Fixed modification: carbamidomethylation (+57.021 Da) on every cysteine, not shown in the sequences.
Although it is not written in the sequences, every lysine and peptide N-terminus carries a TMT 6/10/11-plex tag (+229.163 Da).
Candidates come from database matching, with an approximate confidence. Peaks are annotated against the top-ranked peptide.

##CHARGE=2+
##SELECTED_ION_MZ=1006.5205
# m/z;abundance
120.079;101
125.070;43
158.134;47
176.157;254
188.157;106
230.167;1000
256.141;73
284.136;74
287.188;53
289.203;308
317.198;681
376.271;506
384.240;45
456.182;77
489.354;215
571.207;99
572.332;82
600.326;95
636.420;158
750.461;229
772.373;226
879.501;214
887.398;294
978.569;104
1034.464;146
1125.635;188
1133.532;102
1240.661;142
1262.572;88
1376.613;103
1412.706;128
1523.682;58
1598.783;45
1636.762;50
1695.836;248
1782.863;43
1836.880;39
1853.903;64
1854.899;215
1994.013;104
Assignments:
* 230.167 = tag ion
* 317.198 = b(1)
* 376.271 = y(1)
* 289.203 = a(1)
* 887.398 = b(6)
* 1695.836 = y(12)
* 750.461 = y(4)
* 772.373 = b(5)
* 489.354 = y(2)
* 879.501 = y(5)
* 1125.635 = y(7)
* 636.420 = y(3)
* 1034.464 = b(7)
* 1240.661 = y(8)
* 1412.706 = y(10)
* 978.569 = y(6)
* 1376.613 = b(10)
* 1133.532 = b(8)
* 120.079 = imm F
* 571.207 = int(PWGDD)
* 600.326 = b(3)
* 1262.572 = b(9)
* 572.332 = a(3)
* 456.182 = int(PWGD)
* 284.136 = int(PW)
* 256.141 = int(PW-28)
* 1523.682 = b(11)
* 1636.762 = b(12)
* 1598.783 = y(11)
Sequences that fit:
1. SPWGDDFVENFLK	99%
Mods: only the fixed ones
Elemental formula: C89[13C]8H140N18[15N]2O26
Theoretical neutral mass: 2011.0457 Da
Precursor error: -9.6 ppm
Bond coverage: 11 of 12
Protein's organism: Nematostella vectensis

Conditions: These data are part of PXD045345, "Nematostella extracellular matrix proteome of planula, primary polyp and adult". Sample organism: Nematostella vectensis. Experimental condition: material: decellularized mesoglea (extracellular matrix). Enzyme used for proteolysis: trypsin. MS instrument: Q Exactive.